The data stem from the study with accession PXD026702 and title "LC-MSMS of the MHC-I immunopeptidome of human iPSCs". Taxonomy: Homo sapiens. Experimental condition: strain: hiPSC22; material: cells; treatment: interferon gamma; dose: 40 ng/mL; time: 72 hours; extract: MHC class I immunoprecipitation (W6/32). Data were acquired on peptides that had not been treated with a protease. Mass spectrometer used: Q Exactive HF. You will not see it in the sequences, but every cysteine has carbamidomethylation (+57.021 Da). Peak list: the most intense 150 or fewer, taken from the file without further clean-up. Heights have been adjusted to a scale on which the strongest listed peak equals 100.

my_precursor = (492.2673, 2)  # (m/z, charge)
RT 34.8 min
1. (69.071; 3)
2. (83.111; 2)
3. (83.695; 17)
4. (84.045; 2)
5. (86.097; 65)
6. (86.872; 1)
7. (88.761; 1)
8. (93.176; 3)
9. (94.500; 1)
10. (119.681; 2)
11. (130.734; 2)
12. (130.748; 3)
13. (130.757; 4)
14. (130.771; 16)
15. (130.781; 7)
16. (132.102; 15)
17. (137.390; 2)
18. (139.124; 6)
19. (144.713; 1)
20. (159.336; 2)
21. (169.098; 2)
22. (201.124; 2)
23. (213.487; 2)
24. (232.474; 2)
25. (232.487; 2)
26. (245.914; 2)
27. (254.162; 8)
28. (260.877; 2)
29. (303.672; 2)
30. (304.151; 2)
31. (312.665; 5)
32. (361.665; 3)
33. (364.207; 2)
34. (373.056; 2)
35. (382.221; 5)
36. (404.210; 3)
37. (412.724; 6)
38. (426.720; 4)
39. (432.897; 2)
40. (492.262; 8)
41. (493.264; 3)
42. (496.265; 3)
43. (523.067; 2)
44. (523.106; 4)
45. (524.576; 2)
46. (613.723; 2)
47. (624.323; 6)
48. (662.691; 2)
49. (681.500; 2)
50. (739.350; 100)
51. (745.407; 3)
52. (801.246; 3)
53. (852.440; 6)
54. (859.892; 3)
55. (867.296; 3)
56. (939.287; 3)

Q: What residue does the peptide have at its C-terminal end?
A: Leucine or isoleucine (L/I)

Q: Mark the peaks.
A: 132.102 -> y1 +L | 254.162 -> b2 +RP | 382.221 -> b3 +Q | 496.265 -> b5 +GG | 624.323 -> b6 +Q | 312.665 -> b6²⁺ | 739.350 -> b7 +D | 852.440 -> b8 +I | 426.720 -> b8²⁺ | 364.207 -> b3-H2O | 304.151 -> b6-NH3²⁺ | 361.665 -> b7-NH3²⁺ | 84.045 -> immonium Q-NH3 | 86.097 -> immonium L/I

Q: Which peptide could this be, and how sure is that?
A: RPQGGQDIL (confident)

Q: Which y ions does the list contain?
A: y1.